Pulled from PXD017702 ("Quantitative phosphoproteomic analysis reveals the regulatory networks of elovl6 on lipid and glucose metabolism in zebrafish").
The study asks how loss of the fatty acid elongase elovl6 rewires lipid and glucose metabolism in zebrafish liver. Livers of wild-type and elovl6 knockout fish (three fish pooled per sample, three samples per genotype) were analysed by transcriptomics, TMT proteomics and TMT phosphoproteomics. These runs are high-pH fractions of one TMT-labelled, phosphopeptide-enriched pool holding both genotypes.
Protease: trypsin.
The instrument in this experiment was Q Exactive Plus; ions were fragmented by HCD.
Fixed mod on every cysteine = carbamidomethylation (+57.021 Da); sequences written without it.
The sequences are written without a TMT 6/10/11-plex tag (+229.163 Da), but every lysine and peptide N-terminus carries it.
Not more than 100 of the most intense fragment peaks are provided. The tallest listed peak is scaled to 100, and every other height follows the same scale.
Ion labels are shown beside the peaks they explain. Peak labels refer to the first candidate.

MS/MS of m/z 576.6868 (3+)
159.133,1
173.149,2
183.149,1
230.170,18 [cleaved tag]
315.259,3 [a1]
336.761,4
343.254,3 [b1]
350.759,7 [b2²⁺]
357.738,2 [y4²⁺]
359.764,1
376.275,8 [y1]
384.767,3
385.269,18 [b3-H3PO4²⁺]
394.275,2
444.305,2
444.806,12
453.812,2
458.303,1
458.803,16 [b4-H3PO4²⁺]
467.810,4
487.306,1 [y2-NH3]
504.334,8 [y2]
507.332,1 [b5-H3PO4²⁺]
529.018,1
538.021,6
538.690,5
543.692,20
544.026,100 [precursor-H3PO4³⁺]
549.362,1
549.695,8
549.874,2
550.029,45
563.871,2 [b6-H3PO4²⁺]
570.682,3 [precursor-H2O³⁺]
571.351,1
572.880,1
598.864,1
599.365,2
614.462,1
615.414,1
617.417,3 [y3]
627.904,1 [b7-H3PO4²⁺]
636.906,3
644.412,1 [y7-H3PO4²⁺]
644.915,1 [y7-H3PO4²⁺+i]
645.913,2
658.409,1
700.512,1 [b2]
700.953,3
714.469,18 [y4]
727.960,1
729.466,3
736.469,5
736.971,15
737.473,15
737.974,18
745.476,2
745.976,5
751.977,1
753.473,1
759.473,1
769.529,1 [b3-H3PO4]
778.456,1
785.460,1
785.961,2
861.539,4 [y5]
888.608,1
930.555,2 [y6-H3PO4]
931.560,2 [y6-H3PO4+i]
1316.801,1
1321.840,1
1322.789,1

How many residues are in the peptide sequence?
A total of 8 residues.

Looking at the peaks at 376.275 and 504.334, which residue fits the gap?
The match is glutamine (Q): gap 128.059, residue mass 128.059.

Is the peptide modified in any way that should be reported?
Yes, modified as follows: phosphorylation on S3.

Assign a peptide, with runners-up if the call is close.
LKS(+79.97)FPLQK (secure, 99%)

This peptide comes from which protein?
Protein phosphatase 1 regulatory subunit 3G (si:ch211-152c8.5, A0A8M2B9X2), residues 127 to 134.

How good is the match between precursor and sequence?
m/z calculated: 576.6858. Resulting error: +1.8 ppm.

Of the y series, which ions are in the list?
y1, y2, y3, y4 and y5.

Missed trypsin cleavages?
The sequence shows 1: after K2.